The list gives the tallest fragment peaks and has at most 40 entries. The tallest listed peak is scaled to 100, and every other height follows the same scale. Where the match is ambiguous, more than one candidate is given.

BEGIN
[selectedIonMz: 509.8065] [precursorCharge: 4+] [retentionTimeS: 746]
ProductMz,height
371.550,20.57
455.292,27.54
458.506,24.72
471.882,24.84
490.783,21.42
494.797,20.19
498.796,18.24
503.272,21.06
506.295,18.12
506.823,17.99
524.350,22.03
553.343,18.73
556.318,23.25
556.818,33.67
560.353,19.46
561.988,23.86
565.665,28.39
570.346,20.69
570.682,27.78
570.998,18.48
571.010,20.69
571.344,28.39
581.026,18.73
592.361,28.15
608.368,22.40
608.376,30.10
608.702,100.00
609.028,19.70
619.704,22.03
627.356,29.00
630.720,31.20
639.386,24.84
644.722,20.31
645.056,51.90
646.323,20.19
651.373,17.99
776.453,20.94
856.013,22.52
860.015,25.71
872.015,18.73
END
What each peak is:
627.36 y11++
570.68 y15+++
455.29 b4
556.32 y9++
608.37 y16+++
872.02 b16++
Proposed sequence: NVLKVTKAAGTKKQFQKF 0.90
Matched intensity: 15%; Measured neutral mass: 2035.197 Da; Order not shown by the fragments: N1-V2, V5-K7, G10-Q16, K17-F18

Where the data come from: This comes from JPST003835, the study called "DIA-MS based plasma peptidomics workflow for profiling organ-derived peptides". The origin of the sample is Mus musculus. Conditions of this sample: material: liver; extract: endogenous peptide extract. The analysis was done without digesting the sample with a protease. The peptides were measured on timsTOF HT.